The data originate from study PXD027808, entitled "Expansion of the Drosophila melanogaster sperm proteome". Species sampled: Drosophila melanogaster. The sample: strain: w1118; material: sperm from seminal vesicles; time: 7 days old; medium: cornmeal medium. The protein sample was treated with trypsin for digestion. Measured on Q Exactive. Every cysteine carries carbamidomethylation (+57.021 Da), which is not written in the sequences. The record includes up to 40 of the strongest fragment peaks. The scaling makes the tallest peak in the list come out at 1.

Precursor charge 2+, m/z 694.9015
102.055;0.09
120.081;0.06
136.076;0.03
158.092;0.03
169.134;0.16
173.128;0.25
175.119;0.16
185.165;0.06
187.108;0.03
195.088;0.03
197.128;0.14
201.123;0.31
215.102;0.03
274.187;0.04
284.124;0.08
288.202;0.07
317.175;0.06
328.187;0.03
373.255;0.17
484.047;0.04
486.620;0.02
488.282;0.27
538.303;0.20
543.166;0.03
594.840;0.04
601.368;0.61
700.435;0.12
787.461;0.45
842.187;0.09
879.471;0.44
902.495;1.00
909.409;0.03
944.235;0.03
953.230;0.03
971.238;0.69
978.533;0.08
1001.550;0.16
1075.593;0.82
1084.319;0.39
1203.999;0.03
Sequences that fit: {"SLLPVWYIELR": 0.99}
PTMs: none
Chemical formula: C68H105N15O16
Calculated monoisotopic mass: 1387.7864 Da
Precursor mass error: +1.5 ppm
Intensity explained: 34%
Order taken from the database: S1-L2, W6-E9
Ions assigned:
- y8, 1075.593
- y6, 879.471
- b2, 201.123
- a2, 173.128
- y8^2, 538.303
- y1, 175.119
- imm. E, 102.055
- y7, 978.533
- y2, 288.202
- y9^2, 594.840
- imm. Y, 136.076
- y1-NH3, 158.092